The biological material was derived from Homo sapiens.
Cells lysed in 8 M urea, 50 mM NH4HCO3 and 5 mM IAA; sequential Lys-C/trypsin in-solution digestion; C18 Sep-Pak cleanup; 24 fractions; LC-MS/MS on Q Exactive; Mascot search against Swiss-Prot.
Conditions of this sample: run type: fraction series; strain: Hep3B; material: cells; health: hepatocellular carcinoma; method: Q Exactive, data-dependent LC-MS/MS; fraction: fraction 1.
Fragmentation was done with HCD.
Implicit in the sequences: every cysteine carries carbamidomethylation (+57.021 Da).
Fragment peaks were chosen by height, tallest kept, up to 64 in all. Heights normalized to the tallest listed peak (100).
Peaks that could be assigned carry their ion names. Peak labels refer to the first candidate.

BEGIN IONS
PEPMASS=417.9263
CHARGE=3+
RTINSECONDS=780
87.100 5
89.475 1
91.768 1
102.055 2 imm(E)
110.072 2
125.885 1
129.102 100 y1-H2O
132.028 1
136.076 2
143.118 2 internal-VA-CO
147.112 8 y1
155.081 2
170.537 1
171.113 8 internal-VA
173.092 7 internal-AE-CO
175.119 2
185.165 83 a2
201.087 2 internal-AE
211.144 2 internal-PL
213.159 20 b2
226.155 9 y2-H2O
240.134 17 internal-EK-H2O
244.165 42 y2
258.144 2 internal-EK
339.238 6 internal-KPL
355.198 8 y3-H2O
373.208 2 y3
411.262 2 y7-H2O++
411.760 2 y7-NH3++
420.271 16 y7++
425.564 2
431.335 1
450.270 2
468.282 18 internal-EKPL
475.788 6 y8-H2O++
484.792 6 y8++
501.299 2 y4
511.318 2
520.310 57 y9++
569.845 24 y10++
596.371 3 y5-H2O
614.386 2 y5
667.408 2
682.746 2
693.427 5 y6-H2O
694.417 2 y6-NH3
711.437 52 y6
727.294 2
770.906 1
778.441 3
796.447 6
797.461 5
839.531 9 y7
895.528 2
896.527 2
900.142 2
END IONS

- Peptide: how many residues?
  Residues: 11.

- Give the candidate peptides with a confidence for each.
  * LVAEKPLKEPK (almost certain)

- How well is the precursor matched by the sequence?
  Calc. m/z 417.9272, error -2.2 ppm.

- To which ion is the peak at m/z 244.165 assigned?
  m/z 244.165, ion y2, the last 2 residues (PK), charge 1+.

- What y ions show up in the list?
  y1, y2, y3, y4, y5, y6, y7, y8, y9 and y10.

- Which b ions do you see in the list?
  b2.